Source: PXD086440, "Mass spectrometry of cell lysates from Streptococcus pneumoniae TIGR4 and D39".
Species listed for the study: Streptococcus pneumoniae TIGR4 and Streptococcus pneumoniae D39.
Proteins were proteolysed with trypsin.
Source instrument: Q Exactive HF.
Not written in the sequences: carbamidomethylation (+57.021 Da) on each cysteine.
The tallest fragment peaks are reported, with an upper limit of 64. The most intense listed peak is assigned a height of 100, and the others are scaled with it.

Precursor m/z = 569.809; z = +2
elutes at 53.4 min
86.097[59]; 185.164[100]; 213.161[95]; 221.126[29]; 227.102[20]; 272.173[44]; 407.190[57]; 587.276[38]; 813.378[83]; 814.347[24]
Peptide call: IVLPEGEEPR [90%]
Mods: none
Monoisotopic mass: 1137.6030 Da
Intensity explained: 90%
From protein: Phosphate acetyltransferase (pta, A0A0H2ZPD3)
Location: 18-27
Protein's organism: Streptococcus pneumoniae
Annotated peaks: 185.164 -> a2 | 213.161 -> b2 | 813.378 -> y7 | 86.097 -> imm L/I | 407.190 -> y7 2+ | 272.173 -> y2 | 587.276 -> y5 | 227.102 -> internal PE